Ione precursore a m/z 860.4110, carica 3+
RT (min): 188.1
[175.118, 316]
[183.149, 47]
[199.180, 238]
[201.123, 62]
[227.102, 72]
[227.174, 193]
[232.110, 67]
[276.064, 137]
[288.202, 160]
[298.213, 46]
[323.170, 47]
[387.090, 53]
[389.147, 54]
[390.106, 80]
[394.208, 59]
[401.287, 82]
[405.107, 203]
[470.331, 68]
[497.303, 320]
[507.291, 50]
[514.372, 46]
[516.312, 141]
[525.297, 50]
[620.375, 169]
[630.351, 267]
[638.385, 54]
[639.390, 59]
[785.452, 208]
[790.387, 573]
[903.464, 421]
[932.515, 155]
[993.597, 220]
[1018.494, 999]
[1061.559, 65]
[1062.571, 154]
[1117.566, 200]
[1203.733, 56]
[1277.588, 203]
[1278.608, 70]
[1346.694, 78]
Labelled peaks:
  1018.494 y8
  790.387 y6
  903.464 y7
  175.118 y1
  630.351 y5
  199.180 a2
  785.452 b8
  1277.588 y10
  405.107 int C[+57.0215]DE
  1117.566 y9
  227.174 b2
  620.375 b7-H2O
  288.202 y2
  516.312 y4
  276.064 int C[+57.0215]D
  401.287 y3
  390.106 int C[+57.0215]ND
  389.147 int IC[+57.0215]D
  638.385 b7
  298.213 b3
Hits:
* LIAGPSVFIC[+57.0215]DEC[+57.0215]VDLC[+57.0215]NDIIR (99%)
Mods: carbamidomethylation on C10, carbamidomethylation on C13 and carbamidomethylation on C17
Elemental formula: C110H179N29O36S3
Calculated monoisotopic mass: 2578.2230 Da
Mass error: -4.6 ppm
Explained intensity: 73%
Bond coverage: 14 of 21
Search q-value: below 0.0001
Protein's organism: Pseudomonas aeruginosa
Stretches of unproven order: G4-V7, I9-E12

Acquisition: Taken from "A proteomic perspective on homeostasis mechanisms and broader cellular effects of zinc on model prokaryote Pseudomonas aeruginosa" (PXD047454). Sample from Pseudomonas aeruginosa PAO1. Experimental condition: material: cells; medium: M9 minimal medium; time: 16 h (mid-log phase). The digestion used trypsin. Spectra from Q Exactive.